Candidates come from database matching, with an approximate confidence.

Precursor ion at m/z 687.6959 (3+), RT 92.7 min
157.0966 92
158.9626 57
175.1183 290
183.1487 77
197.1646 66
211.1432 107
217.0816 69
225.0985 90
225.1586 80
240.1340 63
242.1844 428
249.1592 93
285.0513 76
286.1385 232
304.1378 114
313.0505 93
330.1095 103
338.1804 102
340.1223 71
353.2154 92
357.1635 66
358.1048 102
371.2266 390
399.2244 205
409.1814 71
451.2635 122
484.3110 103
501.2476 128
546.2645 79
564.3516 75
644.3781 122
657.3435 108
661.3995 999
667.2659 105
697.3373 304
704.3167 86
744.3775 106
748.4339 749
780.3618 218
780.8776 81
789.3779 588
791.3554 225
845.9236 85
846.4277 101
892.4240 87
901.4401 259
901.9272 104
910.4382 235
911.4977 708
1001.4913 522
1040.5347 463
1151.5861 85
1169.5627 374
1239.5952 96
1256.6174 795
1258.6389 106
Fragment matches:
y1 175.1183
internal LP-CO 183.1487
internal LP 211.1432
internal SE 217.0816
internal SH 225.0985
b2-NH3 225.1586
b2 242.1844
y2 338.1804
b3-H2O 353.2154
b3 371.2266
internal PSHS 409.1814
y3 451.2635
b4 484.3110
y4 564.3516
y5-NH3 644.3781
y5 661.3995
internal PSHSEE 667.2659
y11^2+ 697.3373
y6 748.4339
y13^2+ 789.3779
y14^2+ 845.9236
y14^2+ M+1 846.4277
y15-H2O^2+ 901.4401
y15-NH3^2+ 901.9272
y15^2+ 910.4382
y7 911.4977
y8 1040.5347
y10-NH3 1239.5952
y10 1256.6174
Putative peptide: LKELPSHSEEYSPLLYR, near certain, 99%
Mods: none
Calculated monoisotopic mass: 2060.0579 Da
Precursor error: +3.9 ppm
Intensity explained: 68%
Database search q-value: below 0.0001
Observed mass: 2060.066 Da
Residues the ladder does not order: L1-K2, P5-S6, S8-E9

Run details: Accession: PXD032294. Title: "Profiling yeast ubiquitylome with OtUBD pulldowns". Organism of origin: Saccharomyces cerevisiae. Digestion protease: trypsin. Instrument | Q Exactive.